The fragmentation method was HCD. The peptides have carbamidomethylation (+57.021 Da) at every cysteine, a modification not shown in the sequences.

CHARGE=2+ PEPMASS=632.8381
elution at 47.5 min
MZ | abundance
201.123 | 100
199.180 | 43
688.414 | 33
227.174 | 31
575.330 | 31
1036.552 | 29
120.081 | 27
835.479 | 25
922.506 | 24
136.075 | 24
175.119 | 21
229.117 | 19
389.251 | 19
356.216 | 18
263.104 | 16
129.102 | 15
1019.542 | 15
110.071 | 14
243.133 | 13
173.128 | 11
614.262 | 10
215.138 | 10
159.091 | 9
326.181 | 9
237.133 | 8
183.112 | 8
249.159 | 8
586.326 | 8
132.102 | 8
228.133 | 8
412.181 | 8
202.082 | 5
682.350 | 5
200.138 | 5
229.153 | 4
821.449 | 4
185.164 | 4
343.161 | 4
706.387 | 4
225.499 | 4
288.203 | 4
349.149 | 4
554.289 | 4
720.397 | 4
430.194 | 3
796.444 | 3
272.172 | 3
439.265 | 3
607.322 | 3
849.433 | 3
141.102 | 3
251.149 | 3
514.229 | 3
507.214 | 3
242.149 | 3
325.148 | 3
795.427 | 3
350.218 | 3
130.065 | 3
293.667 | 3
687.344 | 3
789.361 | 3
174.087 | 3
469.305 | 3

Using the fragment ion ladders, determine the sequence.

The precursor appears at m/z 632.8381 with charge 2+; its neutral mass is 1263.662 Da.

Reading from the C-terminal end, the y series starts at water plus a proton (19.018):
y1 175.119: +156.101 = R
y2 288.203: +113.084 = L/I
y3 389.251: +101.048 = T
y4 575.330: +186.079 = W
y5 688.414: +113.084 = L/I
y6 835.479: +147.065 = F
y7 922.506: +87.027 = S
y8 1036.552: +114.046 = N
End of the y ladder to MH+: 228.12 = a gap consistent with D + L/I, or E + V

b ladder as read from the N-terminus, with a proton (1.007) as the base:
b2 229.117: +228.110 = a gap consistent with D + L/I, or E + V, or M + P
b3 343.161: +114.044 = N
b4 430.194: +87.033 = S

Together the steps give <228.110>NSFLWTLR, with each open stretch written as its mass. Mass does not tell L from I, so L stands for either.

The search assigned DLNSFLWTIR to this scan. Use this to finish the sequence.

Gap 228.110 -> DL (228.111)
The whole peptide comes to 1263.661 Da, against 1263.662 measured.

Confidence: 0.99
Peak annotations: [(201.123, "a(2)"), (688.414, "y(5)"), (575.330, "y(4)"), (1036.552, "y(8)"), (120.081, "immonium F"), (835.479, "y(6)"), (922.506, "y(7)"), (175.119, "y(1)"), (229.117, "b(2)"), (389.251, "y(3)"), (215.138, "int. TI"), (159.091, "immonium W"), (228.133, "int. LN"), (412.181, "b(4)-H2O"), (202.082, "int. NS"), (200.138, "int. LN-CO"), (343.161, "b(3)"), (288.203, "y(2)"), (349.149, "int. NSF"), (430.194, "b(4)"), (325.148, "b(3)-H2O"), (174.087, "int. NS-CO")]